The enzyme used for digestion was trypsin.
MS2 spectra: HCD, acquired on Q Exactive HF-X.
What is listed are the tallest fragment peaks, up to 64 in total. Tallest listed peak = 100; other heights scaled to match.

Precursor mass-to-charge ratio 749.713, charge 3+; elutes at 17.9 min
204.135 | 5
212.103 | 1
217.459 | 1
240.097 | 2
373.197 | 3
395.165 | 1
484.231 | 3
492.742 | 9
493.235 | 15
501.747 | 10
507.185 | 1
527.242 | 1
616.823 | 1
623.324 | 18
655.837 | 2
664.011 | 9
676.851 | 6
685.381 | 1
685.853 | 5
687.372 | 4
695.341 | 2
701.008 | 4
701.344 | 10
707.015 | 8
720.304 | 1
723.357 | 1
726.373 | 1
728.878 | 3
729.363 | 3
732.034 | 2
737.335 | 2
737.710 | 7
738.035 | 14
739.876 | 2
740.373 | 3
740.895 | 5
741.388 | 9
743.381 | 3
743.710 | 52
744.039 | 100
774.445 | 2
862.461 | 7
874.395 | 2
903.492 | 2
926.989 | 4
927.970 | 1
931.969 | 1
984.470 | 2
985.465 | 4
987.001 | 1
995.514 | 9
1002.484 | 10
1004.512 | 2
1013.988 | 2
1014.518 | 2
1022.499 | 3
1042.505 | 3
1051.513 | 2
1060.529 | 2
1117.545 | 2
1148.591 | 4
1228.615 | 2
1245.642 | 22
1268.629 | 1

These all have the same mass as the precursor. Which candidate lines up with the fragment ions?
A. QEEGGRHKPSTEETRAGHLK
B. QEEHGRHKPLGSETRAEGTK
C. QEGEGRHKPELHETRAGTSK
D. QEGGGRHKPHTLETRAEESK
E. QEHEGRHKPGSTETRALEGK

Answer: E
The number of matched b and y ions is 2 for A, 10 for B, 2 for C, 1 for D and 16 for E.

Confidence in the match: confident, 99%
Fragment assignments: 204.135 y2 +GK; 774.445 y7; 903.492 y8 +E; 1148.591 y11 +GST; 1245.642 y12 +P; 623.324 y12^2+; 687.372 y13^2+ +K; 862.461 y16^2+ +GRH; 926.989 y17^2+ +E; 995.514 y18^2+ +H; 664.011 y18^3+; 395.165 b3 +QEH; 737.335 b6 +EGR; 874.395 b7 +H; 1002.484 b8 +K; 501.747 b8^2+; 1022.499 b18^2+; 1228.615 y12-NH3; 987.001 y18-NH3^2+; 1051.513 y19-NH3^2+; 240.097 b2-H2O; 507.185 b4-NH3; 720.304 b6-NH3; 984.470 b8-H2O; 985.465 b8-NH3; 492.742 b8-H2O^2+; 493.235 b8-NH3^2+; 1013.988 b18-NH3^2+; 1042.505 b19-NH3^2+; 743.710 precursor-H2O^3+; 744.039 precursor-NH3^3+